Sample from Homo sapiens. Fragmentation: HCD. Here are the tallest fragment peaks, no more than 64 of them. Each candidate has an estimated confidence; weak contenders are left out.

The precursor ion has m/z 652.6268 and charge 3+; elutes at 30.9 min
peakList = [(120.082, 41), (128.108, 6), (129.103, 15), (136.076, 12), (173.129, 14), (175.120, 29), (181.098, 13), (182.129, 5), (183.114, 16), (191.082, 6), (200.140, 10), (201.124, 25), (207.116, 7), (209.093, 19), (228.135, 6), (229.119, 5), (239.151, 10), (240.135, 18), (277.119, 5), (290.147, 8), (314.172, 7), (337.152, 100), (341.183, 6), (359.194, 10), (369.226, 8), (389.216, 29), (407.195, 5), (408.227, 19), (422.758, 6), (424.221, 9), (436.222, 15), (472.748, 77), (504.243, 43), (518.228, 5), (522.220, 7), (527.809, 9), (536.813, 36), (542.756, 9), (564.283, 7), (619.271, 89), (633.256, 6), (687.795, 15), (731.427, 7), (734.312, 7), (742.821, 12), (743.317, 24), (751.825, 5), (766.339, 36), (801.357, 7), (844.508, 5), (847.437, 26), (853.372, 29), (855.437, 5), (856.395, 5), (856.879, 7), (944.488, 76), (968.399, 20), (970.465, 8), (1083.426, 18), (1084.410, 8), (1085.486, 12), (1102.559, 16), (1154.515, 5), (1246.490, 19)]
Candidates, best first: {"EPQVQKYDDSFDDVDR": 0.99}
Formula: C83H122N22O33; Source protein: Mitogen-activated protein kinase 12 (MAPK12, P53778); Location: 320-335; Taxon: Homo sapiens; Residues the ladder does not order: E1-Q3
Ion assignments:
  120.082 imm F
  136.076 imm Y
  175.120 y1
  200.140 QV-CO internal
  209.093 b2-H2O
  228.135 QV internal
  290.147 y2
  337.152 b3-H2O
  389.216 y3
  407.195 KYD internal
  436.222 b4-H2O
  504.243 y4
  522.220 KYDD internal
  564.283 b5-H2O
  619.271 y5
  687.795 y11^2
  742.821 y12-H2O^2
  743.317 y12-NH3^2
  751.825 y12^2
  766.339 y6
  801.357 y13^2
  853.372 y7
  855.437 b7-H2O
  856.879 y14-NH3^2
  968.399 y8
  970.465 b8-H2O
  1083.426 y9
  1085.486 b9-H2O
  1246.490 y10